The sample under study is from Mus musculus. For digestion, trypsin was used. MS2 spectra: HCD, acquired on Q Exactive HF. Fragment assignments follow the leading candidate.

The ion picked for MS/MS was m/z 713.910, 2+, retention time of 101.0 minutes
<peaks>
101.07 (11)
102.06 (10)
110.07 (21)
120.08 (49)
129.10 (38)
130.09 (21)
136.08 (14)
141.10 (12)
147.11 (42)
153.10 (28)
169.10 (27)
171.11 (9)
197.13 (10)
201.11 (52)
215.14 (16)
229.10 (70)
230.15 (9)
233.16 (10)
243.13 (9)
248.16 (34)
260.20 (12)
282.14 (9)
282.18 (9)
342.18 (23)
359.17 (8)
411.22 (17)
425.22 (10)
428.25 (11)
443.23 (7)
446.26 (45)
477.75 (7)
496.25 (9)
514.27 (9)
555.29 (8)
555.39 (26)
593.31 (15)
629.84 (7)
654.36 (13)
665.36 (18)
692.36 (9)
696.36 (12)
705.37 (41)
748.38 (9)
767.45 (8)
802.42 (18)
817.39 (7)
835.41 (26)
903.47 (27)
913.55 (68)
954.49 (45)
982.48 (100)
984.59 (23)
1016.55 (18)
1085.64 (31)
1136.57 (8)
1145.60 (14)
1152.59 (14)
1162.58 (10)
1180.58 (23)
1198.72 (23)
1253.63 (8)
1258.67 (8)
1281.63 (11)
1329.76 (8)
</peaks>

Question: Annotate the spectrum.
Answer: 120.08 immonium F, 129.10 y1-H2O+, 130.09 y1-NH3+, 147.11 y1+, 201.11 a2+, 229.10 b2+, 260.20 y2+, 342.18 b3+, 425.22 b4-H2O+, 443.23 b4+, 496.25 b5-H2O+, 514.27 b5+, 555.29 internal PNFPV, 555.39 y5+, 593.31 b6-H2O+, 654.36 internal PNFPVV, 913.55 y8+, 984.59 y9+, 1085.64 y10+, 1198.72 y11+, 1329.76 y12+

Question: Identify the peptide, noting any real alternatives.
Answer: PMLTAPNFPVVIK
Estimated confidence: 0.99
Other candidates: none

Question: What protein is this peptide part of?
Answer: Synapsin-3 (Syn3, Q8JZP2), residues 235 to 247.

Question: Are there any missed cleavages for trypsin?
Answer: Missed cleavages: none.